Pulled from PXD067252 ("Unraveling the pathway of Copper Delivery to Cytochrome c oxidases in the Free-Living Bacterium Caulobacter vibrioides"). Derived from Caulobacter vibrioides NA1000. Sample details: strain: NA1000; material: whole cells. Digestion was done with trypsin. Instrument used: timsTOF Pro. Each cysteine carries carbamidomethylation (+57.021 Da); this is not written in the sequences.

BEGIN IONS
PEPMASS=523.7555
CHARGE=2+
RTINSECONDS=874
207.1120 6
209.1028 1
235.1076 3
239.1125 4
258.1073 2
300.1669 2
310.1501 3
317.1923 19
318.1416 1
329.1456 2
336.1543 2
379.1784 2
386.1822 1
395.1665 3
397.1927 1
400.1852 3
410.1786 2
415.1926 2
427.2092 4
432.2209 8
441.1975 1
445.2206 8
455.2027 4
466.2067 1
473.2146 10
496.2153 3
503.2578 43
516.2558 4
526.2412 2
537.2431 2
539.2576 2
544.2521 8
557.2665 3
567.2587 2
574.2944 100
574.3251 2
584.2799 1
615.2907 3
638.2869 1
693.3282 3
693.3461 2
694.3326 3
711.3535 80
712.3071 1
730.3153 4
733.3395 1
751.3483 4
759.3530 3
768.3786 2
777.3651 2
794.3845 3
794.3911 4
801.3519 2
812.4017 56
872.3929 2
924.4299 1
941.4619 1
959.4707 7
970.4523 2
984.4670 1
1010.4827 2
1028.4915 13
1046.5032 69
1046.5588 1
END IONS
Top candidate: SFTHAADAAR (prob. 0.99)
PTMs: none
Chemical formula: C44H67N15O15
Calculated mass: 1045.4941 Da
Error: +2.2 ppm
Intensity explained: 88%
Precursor neutral mass: 1045.496 Da
Residues the ladder does not order: none
Labelled peaks:
317.19,y3 +AAR
432.22,y4 +D
503.26,y5 +A
574.29,y6 +A
711.35,y7 +H
812.40,y8 +T
959.47,y9 +F
235.11,b2 +SF
336.15,b3 +T
473.21,b4 +H
544.25,b5 +A
615.29,b6 +A
730.32,b7 +D
801.35,b8 +A
872.39,b9 +A
300.17,y3-NH3
415.19,y4-NH3
557.27,y6-NH3
693.35,y7-H2O
694.33,y7-NH3
794.39,y8-H2O
941.46,y9-H2O
318.14,b3-H2O
455.20,b4-H2O
526.24,b5-H2O
712.31,b7-H2O
207.11,a2
445.22,a4
516.26,a5
1046.50,precursor
209.10,internal HA
239.11,internal TH
258.11,internal AAD
310.15,internal THA
329.15,internal AADA
386.18,internal FTH
395.17,internal HAAD